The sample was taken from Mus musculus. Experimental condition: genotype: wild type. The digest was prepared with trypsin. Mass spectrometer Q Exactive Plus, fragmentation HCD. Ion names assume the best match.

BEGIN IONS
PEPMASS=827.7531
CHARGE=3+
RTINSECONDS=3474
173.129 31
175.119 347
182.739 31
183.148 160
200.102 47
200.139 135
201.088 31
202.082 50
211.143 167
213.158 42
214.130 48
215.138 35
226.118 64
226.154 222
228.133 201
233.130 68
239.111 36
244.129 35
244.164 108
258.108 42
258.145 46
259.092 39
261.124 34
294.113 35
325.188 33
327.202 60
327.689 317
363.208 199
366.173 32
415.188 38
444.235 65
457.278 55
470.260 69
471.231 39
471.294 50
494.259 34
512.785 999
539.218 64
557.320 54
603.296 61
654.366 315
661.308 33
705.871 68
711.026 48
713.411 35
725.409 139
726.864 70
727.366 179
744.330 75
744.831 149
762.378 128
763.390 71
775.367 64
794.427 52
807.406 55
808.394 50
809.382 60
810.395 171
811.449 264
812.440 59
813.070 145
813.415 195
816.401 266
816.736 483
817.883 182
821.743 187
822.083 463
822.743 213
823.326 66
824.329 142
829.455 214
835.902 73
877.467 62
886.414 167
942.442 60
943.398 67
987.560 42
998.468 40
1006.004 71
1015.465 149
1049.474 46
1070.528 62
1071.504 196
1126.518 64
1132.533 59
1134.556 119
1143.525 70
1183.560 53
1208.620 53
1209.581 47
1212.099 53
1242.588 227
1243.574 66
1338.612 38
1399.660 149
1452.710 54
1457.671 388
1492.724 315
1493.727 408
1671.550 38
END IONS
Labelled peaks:
ion	m/z
y1+ +R	175.119
y7+	811.449
y9++ +GR	512.785
y13++	705.871
y16++ +TLE	877.467
y19++ +GAE	1006.004
y20++ +E	1070.528
y21++ +Q	1134.556
b1+ +(cam)-R	214.130
b3+ +QE	471.231
b7++	415.188
b9+ +LE	1071.504
b13+	1457.671
b15++ +GR	835.902
y7-NH3+	794.427
precursor-H2O+++	821.743
precursor-NH3+++	822.083
int(EGA)	258.108
Candidate: (cam)-RQEGAETLELSADGRPVTTHTR (40%) or anything else (60%)
Precursor neutral mass: 2480.237 Da